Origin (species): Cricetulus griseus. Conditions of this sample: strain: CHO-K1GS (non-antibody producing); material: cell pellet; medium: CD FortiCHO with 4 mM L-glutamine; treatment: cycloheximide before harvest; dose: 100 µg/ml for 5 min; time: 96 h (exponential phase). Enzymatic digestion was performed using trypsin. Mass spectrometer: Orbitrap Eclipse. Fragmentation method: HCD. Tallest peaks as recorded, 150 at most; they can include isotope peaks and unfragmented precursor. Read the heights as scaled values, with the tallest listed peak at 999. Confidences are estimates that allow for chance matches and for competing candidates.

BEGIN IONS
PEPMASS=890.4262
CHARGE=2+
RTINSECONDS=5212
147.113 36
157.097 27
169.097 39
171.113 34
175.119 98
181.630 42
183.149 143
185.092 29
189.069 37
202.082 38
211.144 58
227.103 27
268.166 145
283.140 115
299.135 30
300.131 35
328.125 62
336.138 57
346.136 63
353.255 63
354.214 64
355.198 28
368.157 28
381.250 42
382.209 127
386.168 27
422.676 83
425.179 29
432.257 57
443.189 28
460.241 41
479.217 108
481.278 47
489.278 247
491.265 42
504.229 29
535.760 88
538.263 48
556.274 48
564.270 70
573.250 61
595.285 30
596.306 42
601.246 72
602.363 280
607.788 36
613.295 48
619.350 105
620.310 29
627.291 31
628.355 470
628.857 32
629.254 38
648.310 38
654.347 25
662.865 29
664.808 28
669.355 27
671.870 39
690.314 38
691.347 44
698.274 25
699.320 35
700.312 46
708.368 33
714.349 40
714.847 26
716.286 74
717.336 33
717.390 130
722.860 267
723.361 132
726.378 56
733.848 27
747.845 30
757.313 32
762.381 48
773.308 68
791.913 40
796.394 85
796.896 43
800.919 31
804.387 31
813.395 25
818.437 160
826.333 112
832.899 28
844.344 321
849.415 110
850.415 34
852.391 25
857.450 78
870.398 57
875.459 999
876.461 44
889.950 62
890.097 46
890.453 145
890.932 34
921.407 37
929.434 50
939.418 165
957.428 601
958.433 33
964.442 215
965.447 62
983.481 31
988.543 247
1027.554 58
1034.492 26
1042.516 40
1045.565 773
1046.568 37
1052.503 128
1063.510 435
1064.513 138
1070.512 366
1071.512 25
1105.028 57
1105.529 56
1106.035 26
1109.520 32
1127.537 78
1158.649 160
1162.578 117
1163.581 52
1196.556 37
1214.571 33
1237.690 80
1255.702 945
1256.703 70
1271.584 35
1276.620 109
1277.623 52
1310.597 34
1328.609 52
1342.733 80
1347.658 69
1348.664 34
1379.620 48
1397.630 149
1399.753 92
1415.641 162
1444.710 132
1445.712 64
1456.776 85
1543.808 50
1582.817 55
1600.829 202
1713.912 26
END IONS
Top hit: MGFPANVVDSAAENMVK
Conf.: confident
Mods: none
Molecular formula: C76H122N20O25S2
Calculated monoisotopic mass: 1778.8331 Da
Matched intensity: 19%
Cleavages seen: 13 of 16
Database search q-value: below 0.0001
Neutral mass: 1778.838 Da
Labelled peaks: {"147.11": "y1+", "189.07": "b2+", "336.14": "b3+", "491.27": "y4+", "504.23": "b5+", "601.25": "b6-NH3+", "620.31": "y5+", "691.35": "y6+", "700.31": "b7-NH3+", "714.35": "y14-NH3++", "714.85": "y14-NH3++ M+1", "717.34": "b7+", "722.86": "y14++", "723.36": "y14++ M+1", "762.38": "y7+", "796.39": "y15++", "796.90": "y15++ M+1", "849.42": "y8+", "850.42": "y8+ M+1", "964.44": "y9+", "965.45": "y9+ M+1", "1063.51": "y10+", "1064.51": "y10+ M+1", "1162.58": "y11+", "1163.58": "y11+ M+1", "1271.58": "b13-H2O+", "1276.62": "y12+", "1277.62": "y12+ M+1", "1347.66": "y13+", "1348.66": "y13+ M+1", "1444.71": "y14+", "1445.71": "y14+ M+1"}
Probably co-isolated: SPGGSSGGEGALIGSGGSPLGLGTDIGGSIR, 3+, precursor 890.78. Ions: y1+ 175.12, b2+ 185.09, b4+ 299.14, b5+ 386.17, y4+ 432.26, y5+ 489.28, y6+ 602.36, b9+ 716.29, y7+ 717.39, b10+ 773.31, y8+ 818.44, b11+ 844.34, y9+ 875.46, b12+ 957.43, y10+ 988.54, y11+ 1045.57, b13+ 1070.51, b14+ 1127.54, y12+ 1158.65, b15+ 1214.57, y13+ 1255.70, b17+ 1328.61, y14+ 1342.73, y15+ 1399.75, b18+ 1415.64, y16+ 1456.78, y17+ 1543.81, y18+ 1600.83, y19+ 1713.91